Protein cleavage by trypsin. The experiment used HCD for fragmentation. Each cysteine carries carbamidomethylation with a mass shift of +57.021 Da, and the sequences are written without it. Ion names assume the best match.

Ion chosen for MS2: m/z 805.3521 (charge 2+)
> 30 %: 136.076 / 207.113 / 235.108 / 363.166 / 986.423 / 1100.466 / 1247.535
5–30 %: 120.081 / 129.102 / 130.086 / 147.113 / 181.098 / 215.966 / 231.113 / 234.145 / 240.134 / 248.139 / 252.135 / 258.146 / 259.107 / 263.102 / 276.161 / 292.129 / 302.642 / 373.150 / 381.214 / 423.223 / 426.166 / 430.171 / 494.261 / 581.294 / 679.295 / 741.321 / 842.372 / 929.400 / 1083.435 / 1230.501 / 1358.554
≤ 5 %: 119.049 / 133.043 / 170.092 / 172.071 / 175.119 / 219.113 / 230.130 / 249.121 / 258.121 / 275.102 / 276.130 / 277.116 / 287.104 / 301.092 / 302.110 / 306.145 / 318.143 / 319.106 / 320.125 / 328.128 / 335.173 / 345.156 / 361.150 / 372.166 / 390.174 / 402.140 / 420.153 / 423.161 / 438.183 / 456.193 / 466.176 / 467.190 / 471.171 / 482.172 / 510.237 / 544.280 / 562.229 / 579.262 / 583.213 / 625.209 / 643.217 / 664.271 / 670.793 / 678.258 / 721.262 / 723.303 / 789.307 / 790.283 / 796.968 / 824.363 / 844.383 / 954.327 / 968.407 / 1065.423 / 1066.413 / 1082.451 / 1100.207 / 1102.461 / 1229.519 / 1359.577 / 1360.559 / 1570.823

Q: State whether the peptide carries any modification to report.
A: No, nothing to report.

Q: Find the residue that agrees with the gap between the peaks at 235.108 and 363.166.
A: For a gap of 128.058, the match is glutamine (Q), with residue mass 128.059.

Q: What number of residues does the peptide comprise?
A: Number of residues: 14.

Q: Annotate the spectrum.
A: 120.081 is imm. F, 129.102 is y1-H2O, 130.086 is y1-NH3, 133.043 is imm. C(cam), 136.076 is imm. Y, 147.113 is y1, 172.071 is NG internal, 207.113 is a2, 219.113 is AF internal, 235.108 is b2, 249.121 is FE-CO internal, 258.146 is y2-H2O, 259.107 is FE-H2O internal, 277.116 is FE internal, 292.129 is YQ internal, 306.145 is SAF internal, 319.106 is CSA internal, 335.173 is a3, 345.156 is b3-H2O, 363.166 is b3, 420.153 is TCSA internal, 423.223 is y3, 466.176 is CSAF internal, 494.261 is y4, 510.237 is b4, 581.294 is y5, 664.271 is b6-NH3, 679.295 is y12-H2O++, 741.321 is y6, 824.363 is y7-H2O, 842.372 is y7, 929.400 is y8, 968.407 is y9-H2O, 986.423 is y9, 1082.451 is y10-H2O, 1083.435 is y10-NH3, 1100.466 is y10, 1229.519 is y11-H2O, 1230.501 is y11-NH3, 1247.535 is y11, 1358.554 is y12-NH3

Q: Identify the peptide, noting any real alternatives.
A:
  AYQFNGSTCSAFEK [0.99]